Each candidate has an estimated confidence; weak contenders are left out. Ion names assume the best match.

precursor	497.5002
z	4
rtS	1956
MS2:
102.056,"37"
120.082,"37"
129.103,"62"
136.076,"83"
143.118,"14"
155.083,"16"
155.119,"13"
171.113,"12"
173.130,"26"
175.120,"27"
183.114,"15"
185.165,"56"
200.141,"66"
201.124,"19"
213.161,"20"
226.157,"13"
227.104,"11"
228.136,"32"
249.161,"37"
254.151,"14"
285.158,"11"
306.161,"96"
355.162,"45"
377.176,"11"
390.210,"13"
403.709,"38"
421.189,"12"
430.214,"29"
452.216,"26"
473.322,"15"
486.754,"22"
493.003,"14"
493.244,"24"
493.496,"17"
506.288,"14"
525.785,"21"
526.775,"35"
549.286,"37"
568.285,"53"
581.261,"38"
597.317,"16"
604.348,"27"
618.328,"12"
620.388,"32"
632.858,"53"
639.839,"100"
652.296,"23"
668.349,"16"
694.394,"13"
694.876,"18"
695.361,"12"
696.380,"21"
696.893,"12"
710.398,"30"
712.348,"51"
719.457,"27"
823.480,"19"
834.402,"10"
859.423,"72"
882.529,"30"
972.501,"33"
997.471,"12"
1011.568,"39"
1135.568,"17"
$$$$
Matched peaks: 175.120 is y1+ +R, 306.161 is y2+ +M, 421.189 is y3+ +D, 549.286 is y4+ +K, 712.348 is y5+ +Y, 859.423 is y6+ +F, 430.214 is y6++, 972.501 is y7+ +I, 486.754 is y7++, 1135.568 is y8+ +Y, 568.285 is y8++, 668.349 is y10++ +TV, 355.162 is b3+ +[Glu->pyro-Glu]-EKD, 452.216 is b4+ +P, 581.261 is b5+ +E, 652.296 is b6+ +A, 377.176 is b7++ +T, 834.402 is b8-H2O+, 997.471 is b9-H2O+, 493.244 is parent-NH3++++, 173.130 is int. TV-CO, 183.114 is int. TV-H2O, 201.124 is int. TV, 227.104 is int. PE, 102.056 is imm. E, 120.082 is imm. F, 136.076 is imm. Y, 493.496 is parent-NH3++++ iso1
Top hit: [Glu->pyro-Glu]-EKDPEATVYIFYKDMR
Probability: 55%
Alternatives: none
Precursor neutral mass: 1985.972 Da

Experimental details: Organism of origin: Desulfofundulus sp. TPOSR. The sample: strain: TPOSR (DSM 110707); genome: GCF_011393055.1; material: cells; treatment: lactate (20 mM) as electron donor; time: mid-exponential phase. Proteins were subjected to digestion with trypsin. Fragmentation by HCD; spectra measured on Orbitrap Exploris 480.